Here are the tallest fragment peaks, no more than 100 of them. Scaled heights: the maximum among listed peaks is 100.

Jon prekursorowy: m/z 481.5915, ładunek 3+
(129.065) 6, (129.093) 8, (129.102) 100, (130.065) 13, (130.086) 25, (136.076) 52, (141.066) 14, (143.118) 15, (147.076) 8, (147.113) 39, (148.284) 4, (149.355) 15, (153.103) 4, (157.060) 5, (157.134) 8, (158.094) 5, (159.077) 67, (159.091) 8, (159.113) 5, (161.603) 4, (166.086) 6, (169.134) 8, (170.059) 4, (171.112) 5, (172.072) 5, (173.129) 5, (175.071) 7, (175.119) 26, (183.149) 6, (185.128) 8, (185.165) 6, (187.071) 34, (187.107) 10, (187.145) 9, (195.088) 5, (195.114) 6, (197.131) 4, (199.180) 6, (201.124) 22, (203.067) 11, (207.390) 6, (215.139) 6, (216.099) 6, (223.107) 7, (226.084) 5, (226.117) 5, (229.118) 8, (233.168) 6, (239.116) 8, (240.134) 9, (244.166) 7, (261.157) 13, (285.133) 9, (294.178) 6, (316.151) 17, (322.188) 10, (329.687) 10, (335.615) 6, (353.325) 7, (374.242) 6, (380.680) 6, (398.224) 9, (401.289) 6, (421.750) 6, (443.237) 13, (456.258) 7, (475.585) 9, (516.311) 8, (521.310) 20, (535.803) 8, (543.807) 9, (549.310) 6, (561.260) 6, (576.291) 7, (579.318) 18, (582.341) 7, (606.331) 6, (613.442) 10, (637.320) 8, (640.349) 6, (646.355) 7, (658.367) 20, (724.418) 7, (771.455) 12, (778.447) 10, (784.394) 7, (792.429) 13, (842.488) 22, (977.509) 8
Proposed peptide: DAVSDLALHFLNK
Certainty: 90%
Next best: nothing close
Modifications: none
Error: -2.7 ppm
Bond coverage: 10 of 12
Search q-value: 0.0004
Stretches of unproven order: D1-A2, D5-L6
Assigned peaks:
129.102 → y1-H2O+
130.086 → y1-NH3+
147.113 → y1+
159.077 → a2+
187.071 → b2+
261.157 → y2+
316.151 → int(SDL)
322.188 → int(ALH)
329.687 → y5++
374.242 → y3+
421.750 → y7++
475.585 → precursor-H2O+++
521.310 → y4+
535.803 → y9++
579.318 → y10++
658.367 → y5+
771.455 → y6+
842.488 → y7+

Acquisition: Sample details: organism: Pseudodiploria strigosa; material: coral nubbin (tissue with skeleton). Enzyme: trypsin. MS used: Orbitrap Fusion Lumos.